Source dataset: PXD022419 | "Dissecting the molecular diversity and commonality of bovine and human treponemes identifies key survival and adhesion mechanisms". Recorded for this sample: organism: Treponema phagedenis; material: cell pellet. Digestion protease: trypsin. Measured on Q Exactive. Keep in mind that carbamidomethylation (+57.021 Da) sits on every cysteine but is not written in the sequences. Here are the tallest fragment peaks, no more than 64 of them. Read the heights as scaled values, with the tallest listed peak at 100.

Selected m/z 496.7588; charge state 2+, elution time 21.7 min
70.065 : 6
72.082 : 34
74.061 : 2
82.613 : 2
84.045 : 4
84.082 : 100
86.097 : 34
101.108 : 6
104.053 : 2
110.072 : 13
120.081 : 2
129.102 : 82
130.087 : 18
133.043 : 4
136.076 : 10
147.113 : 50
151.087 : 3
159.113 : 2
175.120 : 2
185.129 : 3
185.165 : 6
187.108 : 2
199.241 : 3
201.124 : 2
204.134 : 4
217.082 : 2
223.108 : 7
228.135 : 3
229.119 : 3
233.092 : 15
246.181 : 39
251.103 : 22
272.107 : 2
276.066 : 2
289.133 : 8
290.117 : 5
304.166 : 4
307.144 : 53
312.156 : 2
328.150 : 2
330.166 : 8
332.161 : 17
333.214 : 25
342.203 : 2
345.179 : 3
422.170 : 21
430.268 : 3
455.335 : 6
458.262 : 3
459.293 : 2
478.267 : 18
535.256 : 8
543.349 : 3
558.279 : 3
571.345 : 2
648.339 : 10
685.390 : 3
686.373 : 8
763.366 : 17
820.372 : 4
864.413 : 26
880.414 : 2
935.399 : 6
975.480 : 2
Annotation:
y1 +K	147.113
y2 +C	307.144
y3 +D	422.170
y4 +I	535.256
y5 +L	648.339
y6 +D	763.366
y7 +T	864.413
b3 +KTD	345.179
b4 +L	458.262
b5 +I	571.345
b6 +D	686.373
y1-H2O	129.102
y1-NH3	130.087
y2-H2O	289.133
y2-NH3	290.117
b3-NH3	328.150
a1	101.108
a4	430.268
a5	543.349
TDL-H2O internal	312.156
TDL internal	330.166
DLI internal	342.203
immonium T	74.061
immonium K-NH3	84.082
immonium L/I	86.097
immonium C(cam)	133.043
Suggested sequence: KTDLIDCK
P(correct): 99%
PTMs: only the fixed ones | Chemical formula: C41H73N11O15S | Theoretical neutral mass: 991.5008 Da | Error: +2.2 ppm | Matched intensity: 62% | From protein: Ribosomal RNA small subunit methyltransferase A (rsmA, A0A0B7GT92) | Location: 207-214 | Observed mass: 991.503 Da | Order not fixed by the main ion series: none